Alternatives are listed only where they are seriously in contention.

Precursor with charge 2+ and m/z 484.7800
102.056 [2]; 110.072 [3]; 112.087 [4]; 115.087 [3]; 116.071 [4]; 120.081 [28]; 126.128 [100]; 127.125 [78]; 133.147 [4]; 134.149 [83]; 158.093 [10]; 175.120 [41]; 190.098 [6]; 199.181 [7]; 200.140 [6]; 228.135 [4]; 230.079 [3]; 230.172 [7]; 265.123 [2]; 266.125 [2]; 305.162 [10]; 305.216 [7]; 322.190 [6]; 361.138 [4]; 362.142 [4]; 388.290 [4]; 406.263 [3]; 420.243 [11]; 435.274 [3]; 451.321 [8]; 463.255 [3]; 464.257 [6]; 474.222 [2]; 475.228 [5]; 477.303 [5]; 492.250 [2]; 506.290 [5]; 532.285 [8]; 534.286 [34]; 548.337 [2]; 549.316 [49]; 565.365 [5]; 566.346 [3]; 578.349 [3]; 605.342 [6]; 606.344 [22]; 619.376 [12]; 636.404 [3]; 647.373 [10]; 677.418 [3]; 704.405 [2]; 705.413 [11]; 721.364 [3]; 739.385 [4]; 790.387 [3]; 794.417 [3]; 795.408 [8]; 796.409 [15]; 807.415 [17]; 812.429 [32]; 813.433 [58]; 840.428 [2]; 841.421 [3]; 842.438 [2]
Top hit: GPHKNLFR (0.90)
Precursor mass error: +10.6 ppm
Matched intensity: 30%
Backbone bonds with an ion: 5 of 7
Protein match: Rho guanine nucleotide exchange factor 5 (Arhgef5, E9Q7D5)
Position in protein: 1443-1450
Fragment assignments: 175.120 = y1, 322.190 = y2, 435.274 = y3, 549.316 = y4, 677.418 = y5, 420.243 = b4, 534.286 = b5, 647.373 = b6, 794.417 = b7, 158.093 = y1-NH3, 305.162 = y2-NH3, 532.285 = y4-NH3, 506.290 = a5, 619.376 = a6, 110.072 = H immonium, 112.087 = R-NH3 immonium, 120.081 = F immonium

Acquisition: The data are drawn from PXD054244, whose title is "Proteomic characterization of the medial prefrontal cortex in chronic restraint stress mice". The sample derives from Mus musculus. The protease used was trypsin. These spectra were measured on Orbitrap Fusion Lumos.